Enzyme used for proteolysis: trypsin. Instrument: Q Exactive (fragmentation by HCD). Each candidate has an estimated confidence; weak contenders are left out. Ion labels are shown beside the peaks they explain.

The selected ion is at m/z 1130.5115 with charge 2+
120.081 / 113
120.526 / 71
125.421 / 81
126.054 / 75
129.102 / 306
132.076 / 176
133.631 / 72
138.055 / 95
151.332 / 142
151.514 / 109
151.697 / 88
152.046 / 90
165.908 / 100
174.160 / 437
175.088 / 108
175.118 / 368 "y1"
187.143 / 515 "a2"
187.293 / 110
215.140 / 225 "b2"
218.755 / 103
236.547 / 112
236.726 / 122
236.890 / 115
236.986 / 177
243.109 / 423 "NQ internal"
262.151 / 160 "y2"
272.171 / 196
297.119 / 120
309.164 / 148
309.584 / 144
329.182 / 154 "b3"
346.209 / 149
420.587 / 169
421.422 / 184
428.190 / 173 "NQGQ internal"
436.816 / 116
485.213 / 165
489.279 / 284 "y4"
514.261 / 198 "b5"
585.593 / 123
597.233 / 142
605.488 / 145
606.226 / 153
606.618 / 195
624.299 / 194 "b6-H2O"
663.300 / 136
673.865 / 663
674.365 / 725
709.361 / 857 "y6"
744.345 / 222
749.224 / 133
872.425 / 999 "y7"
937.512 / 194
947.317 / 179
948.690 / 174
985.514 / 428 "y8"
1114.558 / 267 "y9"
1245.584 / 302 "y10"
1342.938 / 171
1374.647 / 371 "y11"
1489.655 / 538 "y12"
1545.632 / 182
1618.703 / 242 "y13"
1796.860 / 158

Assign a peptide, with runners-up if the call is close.
TINQGQEDEMEIYGYNLSR
Certainty: almost certain
Next best: none in contention

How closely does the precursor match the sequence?
m/z (calc) = 1130.5130; error = -1.3 ppm.